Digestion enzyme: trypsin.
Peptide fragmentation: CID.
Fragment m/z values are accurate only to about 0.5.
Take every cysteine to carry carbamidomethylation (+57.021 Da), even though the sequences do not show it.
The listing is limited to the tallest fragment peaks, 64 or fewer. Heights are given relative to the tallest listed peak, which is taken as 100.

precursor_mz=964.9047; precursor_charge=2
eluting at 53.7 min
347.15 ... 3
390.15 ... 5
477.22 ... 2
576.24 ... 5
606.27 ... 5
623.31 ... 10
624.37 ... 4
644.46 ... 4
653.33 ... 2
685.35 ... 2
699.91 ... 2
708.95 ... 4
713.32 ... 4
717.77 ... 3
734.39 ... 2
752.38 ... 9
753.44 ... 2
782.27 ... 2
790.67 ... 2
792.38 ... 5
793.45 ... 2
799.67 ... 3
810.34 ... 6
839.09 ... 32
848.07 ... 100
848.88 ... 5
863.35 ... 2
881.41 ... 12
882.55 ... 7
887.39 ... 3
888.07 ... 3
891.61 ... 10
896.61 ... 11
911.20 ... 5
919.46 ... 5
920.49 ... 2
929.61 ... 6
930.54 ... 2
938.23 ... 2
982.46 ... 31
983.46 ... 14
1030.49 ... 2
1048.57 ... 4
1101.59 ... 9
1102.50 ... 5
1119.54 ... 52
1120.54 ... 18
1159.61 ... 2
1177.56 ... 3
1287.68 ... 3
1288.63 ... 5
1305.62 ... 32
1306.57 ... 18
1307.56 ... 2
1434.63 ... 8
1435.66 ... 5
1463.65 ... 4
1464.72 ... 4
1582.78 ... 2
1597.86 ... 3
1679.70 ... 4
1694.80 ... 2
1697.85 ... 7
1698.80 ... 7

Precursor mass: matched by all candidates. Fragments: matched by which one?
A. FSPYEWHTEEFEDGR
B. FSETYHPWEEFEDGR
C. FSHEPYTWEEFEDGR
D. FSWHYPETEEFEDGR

A, i.e. FSPYEWHTEEFEDGR. Series b and y, matched ions: 21 for A, 15 for B, 14 for C and 15 for D.

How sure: secure
Fragment ions: 347.15 [y3 +DGR] | 623.31 [y5 +FE] | 752.38 [y6 +E] | 881.41 [y7 +E] | 982.46 [y8 +T] | 1119.54 [y9 +H] | 1305.62 [y10 +W] | 653.33 [y10++] | 1434.63 [y11 +E] | 1694.80 [y13 +PY] | 848.07 [y13++] | 891.61 [y14++ +S] | 810.34 [b6] | 1048.57 [b8 +HT] | 1177.56 [b9 +E] | 1582.78 [b12 +EFE] | 1697.85 [b13 +D] | 734.39 [y6-H2O] | 863.35 [y7-H2O] | 1101.59 [y9-H2O] | 1287.68 [y10-H2O] | 839.09 [y13-H2O++] | 477.22 [b4-H2O] | 792.38 [b6-H2O] | 1030.49 [b8-H2O] | 1159.61 [b9-H2O] | 1679.70 [b13-H2O] | 919.46 [a7] | 753.44 [y6 iso1] | 793.45 [b6-H2O iso1] | 882.55 [y7 iso1] | 983.46 [y8 iso1] | 1120.54 [y9 iso1] | 1698.80 [b13 iso1]